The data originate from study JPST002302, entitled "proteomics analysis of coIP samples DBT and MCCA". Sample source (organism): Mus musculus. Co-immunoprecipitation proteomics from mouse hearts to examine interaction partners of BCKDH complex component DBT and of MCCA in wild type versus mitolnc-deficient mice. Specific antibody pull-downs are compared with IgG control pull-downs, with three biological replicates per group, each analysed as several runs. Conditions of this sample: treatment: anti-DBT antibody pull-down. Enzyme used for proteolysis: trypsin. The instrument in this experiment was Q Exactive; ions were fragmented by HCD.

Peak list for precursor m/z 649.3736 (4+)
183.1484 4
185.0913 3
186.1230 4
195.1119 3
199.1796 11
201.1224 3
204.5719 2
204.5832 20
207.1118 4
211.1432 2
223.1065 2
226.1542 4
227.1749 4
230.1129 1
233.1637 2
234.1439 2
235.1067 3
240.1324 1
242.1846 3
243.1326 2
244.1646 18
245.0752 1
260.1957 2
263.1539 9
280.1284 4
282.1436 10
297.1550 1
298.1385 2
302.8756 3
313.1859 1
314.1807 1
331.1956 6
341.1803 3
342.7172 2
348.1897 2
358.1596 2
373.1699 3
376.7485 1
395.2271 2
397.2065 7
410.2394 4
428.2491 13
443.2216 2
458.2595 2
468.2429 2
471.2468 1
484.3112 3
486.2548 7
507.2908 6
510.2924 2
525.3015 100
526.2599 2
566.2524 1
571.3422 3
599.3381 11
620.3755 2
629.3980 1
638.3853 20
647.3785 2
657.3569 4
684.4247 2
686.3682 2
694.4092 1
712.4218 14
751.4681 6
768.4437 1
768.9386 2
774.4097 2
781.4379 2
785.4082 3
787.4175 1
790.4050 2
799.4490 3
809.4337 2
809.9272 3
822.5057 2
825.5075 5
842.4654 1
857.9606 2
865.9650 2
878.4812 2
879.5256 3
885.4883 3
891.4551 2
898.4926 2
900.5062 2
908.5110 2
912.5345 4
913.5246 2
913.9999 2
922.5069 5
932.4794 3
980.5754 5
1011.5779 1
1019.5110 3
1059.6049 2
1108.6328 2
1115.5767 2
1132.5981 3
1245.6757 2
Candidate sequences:
* ILKEDILSFLEK[Carbamidomethyl]QTGAILPPSPK (90%)
Mods: carbamidomethylation on K12; Formula: C120H200N28O35; Calculated monoisotopic mass: 2593.4731 Da; Mass error: -3.0 ppm; Matched intensity: 75%; Cleavages seen: 18 of 22; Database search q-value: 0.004; Measured neutral mass: 2593.465 Da; Residues whose order the peaks leave open: K3-E4, L10-E11, P22-K23
Assigned peaks:
mz,ion
183.1484,LP-CO internal
185.0913,PS internal
195.1119,PP internal
199.1796,a2
201.1224,LS internal
207.1118,SF-CO internal
211.1432,LP internal
226.1542,y2-H2O
227.1749,b2
230.1129,QT internal
234.1439,b4-NH3 2+
235.1067,SF internal
242.1846,LK internal
243.1326,LE internal
244.1646,y2
245.0752,ED internal
263.1539,y5 2+
282.1436,PPS internal
313.1859,y3-H2O
314.1807,K[Carbamidomethyl]Q internal
331.1956,y3
348.1897,LSF internal
358.1596,EDI internal
373.1699,KED internal
395.2271,LPPS internal
410.2394,y4-H2O
428.2491,y4
443.2216,EK[Carbamidomethyl]Q internal
471.2468,EDIL internal
484.3112,b4
486.2548,LKED internal
507.2908,y5-H2O
525.3015,y5
571.3422,a5
599.3381,b5
620.3755,y6-H2O
638.3853,y6
647.3785,y12 2+
684.4247,a6
694.4092,b6-H2O
712.4218,b6
751.4681,y7
768.4437,y14 2+
768.9386,y14 2+ 13C
799.4490,b13-NH3 2+
822.5057,y8
825.5075,b7
878.4812,b15-NH3 2+
879.5256,y9
885.4883,y16 2+
912.5345,b8
913.9999,b16-NH3 2+
922.5069,b16 2+
980.5754,y10
1059.6049,b9
1108.6328,y11